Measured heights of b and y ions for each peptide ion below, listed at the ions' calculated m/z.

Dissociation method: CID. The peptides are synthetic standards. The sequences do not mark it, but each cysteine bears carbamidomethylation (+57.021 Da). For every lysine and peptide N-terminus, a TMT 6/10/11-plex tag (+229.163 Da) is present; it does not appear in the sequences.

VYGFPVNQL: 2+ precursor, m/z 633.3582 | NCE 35
260.160 2 y2
329.239 3 b1
374.203 4 y3
473.272 1 y4
492.302 3 b2
549.323 6 b3
570.325 100 y5
696.392 44 b4
717.393 1 y6
774.414 1 y7
892.513 13 b6
937.478 3 y8
1006.556 5 b7

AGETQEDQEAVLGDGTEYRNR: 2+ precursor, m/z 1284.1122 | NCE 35
487.271 4 b3
588.319 1 b4
590.789 1 y10^2
608.326 4 y4
716.378 3 b5
740.363 1 y13^2
804.392 2 y14^2
845.420 8 b6
861.906 6 y15^2
895.438 53 y7
926.427 1 y16^2
960.447 72 b7
1010.465 3 y8
1040.980 6 y18^2
1088.506 5 b8
1134.012 2 y20^2
1180.571 2 y10
1197.056 12 b20^2
1217.548 17 b9
1288.585 5 b10
1350.676 4 y12
1387.654 9 b11
1500.738 7 b12
1557.759 3 b13
1607.777 22 y14
1672.786 100 b14
1722.804 2 y15
1729.808 1 b15
1959.898 7 b17

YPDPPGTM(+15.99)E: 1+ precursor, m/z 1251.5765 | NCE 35
393.234 4 b1
550.218 2 y5
605.313 100 b3
647.271 69 y6
859.350 9 y8
957.488 1 b7
1104.523 2 b8

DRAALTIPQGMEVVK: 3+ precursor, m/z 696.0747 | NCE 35
345.197 47 b1
376.276 92 y1
378.732 3 b5^2
417.751 3 y5^2
429.256 28 b6^2
446.262 3 y6^2
475.344 89 y2
485.798 47 b7^2
501.298 6 b2
534.324 19 b8^2
558.818 97 y8^2
572.335 11 b3
574.413 64 y3
598.353 31 b9^2
615.360 14 y9^2
626.864 50 b10^2
643.372 61 b4
665.884 14 y10^2
703.455 36 y4
722.426 14 y11^2
756.457 86 b5
757.944 75 y12^2
793.463 14 y13^2
806.440 100 b13^2
834.496 17 y5
855.974 44 b14^2
857.504 33 b6
871.513 44 y14^2
891.517 58 y6
970.588 100 b7
1019.576 8 y7
1116.628 42 y8
1195.700 8 b9
1252.721 6 b10

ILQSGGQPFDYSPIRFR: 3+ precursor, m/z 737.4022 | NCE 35
322.187 3 y2
343.254 13 b1
344.716 10 y5^2
388.232 6 y6^2
456.338 10 b2
469.764 100 y7^2
478.288 2 y3
527.277 4 y8^2
584.397 13 b3
591.373 4 y4
600.812 1 y9^2
649.338 12 y10^2
671.429 24 b4
688.425 10 y5
713.367 3 y11^2
770.389 5 y13^2
775.457 4 y6
785.472 7 b6
813.905 9 y14^2
877.934 9 y15^2
913.530 37 b7
934.476 39 y16^2
938.521 11 y7
945.010 11 b15^2
1018.544 17 b16^2
1053.548 2 y8
1157.652 2 b9
1272.679 31 b10
1297.669 3 y10
1522.774 1 b12

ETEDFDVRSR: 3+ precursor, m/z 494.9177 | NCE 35
175.119 3 y1
259.164 100 y4^2
262.151 4 y2
316.677 1 y5^2
359.213 3 b1
390.212 54 y6^2
447.725 11 y7^2
460.260 2 b2
562.770 2 y9^2
589.303 6 b3
611.301 1 b8^2
632.347 1 y5
654.817 4 b9^2
704.330 40 b4
851.398 1 b5
966.425 33 b6

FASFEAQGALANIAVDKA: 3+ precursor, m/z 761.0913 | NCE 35
447.313 8 y2
562.340 10 y3
572.350 8 y9^2
661.408 20 y4
682.376 4 b4
700.409 4 y12^2
732.445 100 y5
735.927 6 y13^2
811.419 48 b5
845.529 2 y6
882.456 2 b6
959.572 6 y7
1010.514 2 b7
1030.609 2 y8
1138.573 4 b9
1251.657 4 b10
1322.694 4 b11

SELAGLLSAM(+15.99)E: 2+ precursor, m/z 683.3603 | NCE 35
295.096 37 y2
366.133 11 y3
446.245 6 b2
453.165 43 y4
559.329 12 b3
566.249 45 y5
630.366 20 b4
687.387 1 b5
736.355 14 y7
800.472 63 b6
807.392 7 y8
913.556 100 b7
920.476 3 y9
1000.588 25 b8
1071.625 32 b9

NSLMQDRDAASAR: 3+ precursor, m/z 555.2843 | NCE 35
175.119 14 y1
246.156 4 y2
333.188 8 y3
344.213 9 b1
373.699 100 y7^2
404.225 15 y4
431.245 25 b2
475.262 67 y5
495.242 4 y9^2
537.782 16 b7^2
544.329 45 b3
560.762 2 y10^2
590.289 31 y6
595.295 55 b8^2
617.304 8 y11^2
630.814 18 b9^2
660.820 19 y12^2
666.332 38 b10^2
675.370 36 b4
709.848 46 b11^2
745.367 71 b12^2
746.390 27 y7
803.428 11 b5
918.455 41 b6

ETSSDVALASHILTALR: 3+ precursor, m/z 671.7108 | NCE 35
288.203 4 y2
343.732 23 y6^2
359.240 32 y3
412.261 22 y7^2
455.777 19 y8^2
460.260 82 b2
491.296 33 y9^2
547.292 30 b3
573.372 93 y5
583.356 26 y11^2
632.890 38 y12^2
634.325 14 b4
686.456 71 y6
690.404 10 y13^2
720.880 47 b12^2
733.920 10 y14^2
749.352 60 b5
777.436 37 y15^2
823.515 70 y7
827.946 15 b14^2
848.420 25 b6
863.465 19 b15^2
910.547 79 y8
919.457 100 b7
981.584 66 y9
1032.541 29 b8
1094.668 15 y10
1103.578 16 b9
1165.705 5 y11
1190.610 26 b10

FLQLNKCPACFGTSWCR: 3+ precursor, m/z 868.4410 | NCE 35
335.150 1 y2
377.239 19 b1
457.203 1 y7^2
490.323 12 b2
521.229 4 y3
572.737 1 y9^2
601.887 29 b6^2
608.261 8 y4
618.381 21 b3
621.263 2 y10^2
681.902 46 b7^2
701.279 5 y11^2
709.309 6 y5
730.428 100 b8^2
731.465 20 b4
766.330 41 y6
845.508 49 b5
879.907 12 y12^2
913.398 18 y7
919.497 12 b11^2
936.929 26 y13^2
948.007 14 b12^2
993.471 36 y14^2
998.531 14 b13^2
1042.047 10 b14^2
1057.500 40 y15^2
1073.429 19 y8
1114.042 46 y16^2
1135.087 2 b15^2
1144.466 10 y9
1202.766 6 b6
1215.102 35 b16^2
1241.519 56 y10
1362.797 4 b7
1401.550 15 y11
1459.850 8 b8
1872.850 1 y13

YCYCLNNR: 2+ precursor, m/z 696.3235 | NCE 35
289.162 6 y2
393.234 52 b1
403.205 9 y3
500.210 3 y7^2
516.289 17 y4
553.264 62 b2
676.320 27 y5
716.328 45 b3
839.383 44 y6
876.358 100 b4
989.442 63 b5
999.414 95 y7
1103.485 45 b6
1217.528 42 b7

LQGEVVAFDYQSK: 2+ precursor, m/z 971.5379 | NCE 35
343.254 12 b1
376.276 10 y1
463.308 18 y2
471.313 16 b2
528.334 7 b3
591.366 8 y3
657.377 49 b4
736.385 2 y11^2
754.430 100 y4
756.445 54 b5
855.514 53 b6
869.457 25 y5
926.551 36 b7
1016.525 30 y6
1073.619 16 b8
1087.562 57 y7
1186.631 38 y8
1188.646 84 b9
1285.699 23 y9
1351.710 6 b10
1414.742 5 y10
1471.763 19 y11
1479.768 9 b11
1566.800 4 b12
1599.822 10 y12